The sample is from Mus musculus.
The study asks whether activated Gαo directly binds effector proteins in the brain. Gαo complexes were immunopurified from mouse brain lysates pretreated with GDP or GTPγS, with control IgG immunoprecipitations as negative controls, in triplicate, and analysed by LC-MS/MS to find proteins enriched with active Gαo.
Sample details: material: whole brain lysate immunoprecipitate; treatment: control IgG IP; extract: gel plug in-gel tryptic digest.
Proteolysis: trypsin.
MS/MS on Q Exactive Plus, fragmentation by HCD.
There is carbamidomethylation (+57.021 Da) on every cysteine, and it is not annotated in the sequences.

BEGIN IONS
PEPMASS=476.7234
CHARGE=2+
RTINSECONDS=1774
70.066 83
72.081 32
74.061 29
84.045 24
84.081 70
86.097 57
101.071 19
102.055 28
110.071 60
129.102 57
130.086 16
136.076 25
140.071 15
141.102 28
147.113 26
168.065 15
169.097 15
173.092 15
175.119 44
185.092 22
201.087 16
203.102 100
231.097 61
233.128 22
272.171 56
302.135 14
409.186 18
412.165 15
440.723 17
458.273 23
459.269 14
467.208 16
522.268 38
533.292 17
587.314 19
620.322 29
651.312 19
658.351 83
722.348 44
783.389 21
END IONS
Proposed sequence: TEAELSM(ox)R (0.99)
Modifications: oxidation on M7
Elemental formula: C37H65N11O16S
Theoretical neutral mass: 951.4331 Da
Precursor error: -0.9 ppm
Share of listed intensity explained: 45%
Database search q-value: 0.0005
Protein: SRC kinase signaling inhibitor 1 (Srcin1, A0A571BG39)
Location: 690-697
Organism: Mus musculus
Assigned peaks:
mz,ion
74.061,a1
84.045,immonium E-H2O
86.097,immonium L/I
102.055,immonium E
175.119,y1
203.102,a2
231.097,b2
302.135,b3
409.186,y3
458.273,y4-CH4SO
522.268,y4
587.314,y5-CH4SO
651.312,y5
658.351,y6-CH4SO
722.348,y6